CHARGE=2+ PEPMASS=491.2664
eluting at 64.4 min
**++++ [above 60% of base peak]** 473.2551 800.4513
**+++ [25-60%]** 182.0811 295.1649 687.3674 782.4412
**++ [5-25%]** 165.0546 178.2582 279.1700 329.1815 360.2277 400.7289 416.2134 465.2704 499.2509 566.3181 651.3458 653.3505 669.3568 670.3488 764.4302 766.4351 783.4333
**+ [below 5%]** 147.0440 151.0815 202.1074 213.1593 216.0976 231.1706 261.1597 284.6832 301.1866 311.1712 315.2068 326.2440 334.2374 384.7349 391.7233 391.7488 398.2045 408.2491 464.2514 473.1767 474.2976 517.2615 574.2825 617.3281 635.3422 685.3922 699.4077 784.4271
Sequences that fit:
1) NTISTGLLY, near certain
Error: +0.4 ppm
Matched intensity: 62%
Bond coverage: 7 of 8
Protein: Protein SCAF11 (SCAF11, Q99590)
Organism: Homo sapiens
Residues whose order the peaks leave open: N1-T2
Peak annotations: 800.4513 b8, 182.0811 y1, 295.1649 y2, 687.3674 b7, 782.4412 b8-H2O, 653.3505 y6, 669.3568 b7-H2O, 465.2704 y4, 566.3181 y5, 329.1815 b3, 416.2134 b4, 499.2509 b5-H2O, 766.4351 y7, 517.2615 b5, 216.0976 b2, 311.1712 b3-H2O, 408.2491 y3, 574.2825 b6, 301.1866 a3, 635.3422 y6-H2O, 398.2045 b4-H2O

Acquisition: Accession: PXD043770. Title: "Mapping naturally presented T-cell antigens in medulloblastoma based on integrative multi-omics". Sample from Homo sapiens. The sample: material: brain tumor tissue; clinical group: medulloblastoma; extract: HLA class I immunoprecipitation (W6/32). Peptides analyzed as is, no protease digest. Fragment spectra were generated by CID and measured on Orbitrap Fusion Lumos.